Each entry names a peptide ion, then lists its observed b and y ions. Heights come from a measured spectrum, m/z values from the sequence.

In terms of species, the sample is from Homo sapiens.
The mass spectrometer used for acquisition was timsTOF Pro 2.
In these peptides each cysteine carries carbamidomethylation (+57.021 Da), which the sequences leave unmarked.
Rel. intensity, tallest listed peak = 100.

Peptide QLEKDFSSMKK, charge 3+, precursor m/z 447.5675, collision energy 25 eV
364.194 (68)[y6++]  406.248 (34)[y3]  485.755 (37)[y8++]  493.280 (94)[y4]  550.276 (70)[y9++]
580.312 (100)[y5]  597.795 (71)[b10++]  606.818 (58)[y10++]  614.314 (32)[b5]  727.381 (62)[y6]
842.408 (42)[y7]  1066.487 (29)[b9]

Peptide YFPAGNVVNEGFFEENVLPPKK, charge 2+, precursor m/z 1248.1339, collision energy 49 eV
469.313 (100)[y4]  479.229 (45)[b4]  582.397 (18)[y5]  650.293 (21)[b6]  749.362 (59)[b7]
795.509 (36)[y7]  962.473 (96)[b9]  1053.594 (20)[y9]  1091.516 (66)[b10]  1200.662 (18)[y10]

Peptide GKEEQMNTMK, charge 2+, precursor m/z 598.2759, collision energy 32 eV
278.153 (62)[y2]  315.166 (31)[b3]  379.201 (75)[y3]  444.209 (62)[b4]  493.244 (78)[y4]
572.267 (47)[b5]  624.284 (56)[y5]  703.308 (52)[b6]  752.343 (27)[y6]  881.386 (84)[y7]
918.399 (25)[b8]  1010.428 (100)[y8]  1049.439 (28)[b9]

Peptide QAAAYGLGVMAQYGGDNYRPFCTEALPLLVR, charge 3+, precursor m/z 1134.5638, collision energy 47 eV
271.140 (15)[b3]  342.177 (31)[b4]  387.271 (92)[y3]  505.241 (83)[b5]  675.346 (63)[b7]
708.389 (47)[y12++]  732.367 (17)[b8]  831.436 (14)[b9]  867.972 (100)[y14++]  962.476 (17)[b10]
982.507 (17)[y16++]  1011.017 (74)[y17++]  1011.620 (47)[y9]  1039.528 (32)[y18++]  1185.089 (64)[y20++]
1286.128 (67)[y22++]  1335.662 (46)[y23++]  1364.173 (41)[y24++]  1381.657 (33)[b14]  1415.771 (40)[y12]
1420.715 (32)[y25++]  1449.225 (29)[y26++]  1564.752 (45)[b29++]  1566.276 (58)[y28++]  1601.794 (63)[y29++]

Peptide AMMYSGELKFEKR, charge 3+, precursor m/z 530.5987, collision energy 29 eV
354.214 (15)[y5++]  503.788 (7)[y8++]  506.236 (40)[b9++]  547.304 (68)[y9++]  579.325 (36)[y4]
628.835 (22)[y10++]  694.356 (28)[y11++]  707.420 (100)[y5]  820.504 (7)[y6]  949.547 (39)[y7]
1006.568 (7)[y8]  1093.600 (20)[y9]  1256.663 (16)[y10]

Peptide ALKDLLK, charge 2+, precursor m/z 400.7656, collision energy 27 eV
260.197 (23)[y2]  373.281 (37)[y3]  428.250 (100)[b4]  488.308 (56)[y4]  541.334 (10)[b5]
616.403 (92)[y5]  654.419 (75)[b6]  729.487 (30)[y6]

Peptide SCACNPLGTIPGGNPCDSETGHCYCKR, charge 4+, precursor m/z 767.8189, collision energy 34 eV
479.138 (17)[b4]  541.237 (89)[y8++]  593.181 (69)[b5]  690.233 (64)[b6]  803.317 (68)[b7]
835.329 (35)[y13++]  860.339 (67)[b8]  961.387 (29)[b9]  980.419 (15)[y7]  997.899 (100)[y17++]
1074.471 (15)[b10]  1133.475 (50)[y20++]  1412.568 (15)[y11]

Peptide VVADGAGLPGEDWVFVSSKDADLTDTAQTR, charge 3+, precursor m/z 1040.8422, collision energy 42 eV
570.288 (39)[b7]  683.372 (14)[b8]  711.347 (100)[y13++]  1020.496 (81)[y9]  1078.019 (45)[y19++]
1219.577 (64)[y22++]  1276.119 (31)[y23++]  1304.630 (15)[y24++]  1368.659 (43)[y26++]  1426.173 (31)[y27++]

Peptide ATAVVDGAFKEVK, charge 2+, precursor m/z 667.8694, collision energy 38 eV
244.129 (28)[b3]  246.181 (24)[y2]  343.198 (79)[b4]  375.224 (14)[y3]  442.266 (13)[b5]
503.319 (74)[y4]  557.293 (15)[b6]  614.314 (19)[b7]  650.387 (24)[y5]  685.352 (12)[b8]
721.424 (25)[y6]  778.446 (100)[y7]  832.420 (5)[b9]  893.473 (75)[y8]  992.541 (51)[y9]
1089.557 (25)[b11]  1091.609 (11)[y10]  1162.647 (36)[y11]

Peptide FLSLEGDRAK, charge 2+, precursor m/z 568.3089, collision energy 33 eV
261.160 (10)[b2]  348.192 (29)[b3]  374.251 (21)[y3]  489.278 (21)[y4]  546.299 (83)[y5]
647.340 (62)[b6]  675.342 (88)[y6]  788.426 (46)[y7]  875.458 (100)[y8]  988.542 (25)[y9]

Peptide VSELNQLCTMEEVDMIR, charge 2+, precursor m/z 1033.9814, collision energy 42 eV
429.234 (24)[b4]  534.270 (74)[y4]  543.277 (46)[b5]  633.339 (100)[y5]  671.336 (74)[b6]
784.420 (22)[b7]  891.424 (48)[y7]  1123.512 (76)[y9]  1283.543 (22)[y10]  1396.627 (50)[y11]
1638.728 (100)[y13]

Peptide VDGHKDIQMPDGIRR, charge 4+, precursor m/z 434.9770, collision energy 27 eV
251.166 (43)[y4++]  357.206 (100)[y6++]  409.183 (61)[b4]  422.727 (56)[y7++]  486.756 (76)[y8++]
501.326 (54)[y4]  537.278 (54)[b5]  543.298 (11)[y9++]  561.274 (31)[b10++]  600.811 (46)[y10++]
616.353 (23)[y5]  664.859 (55)[y11++]  713.405 (45)[y6]  844.446 (49)[y7]  972.504 (14)[y8]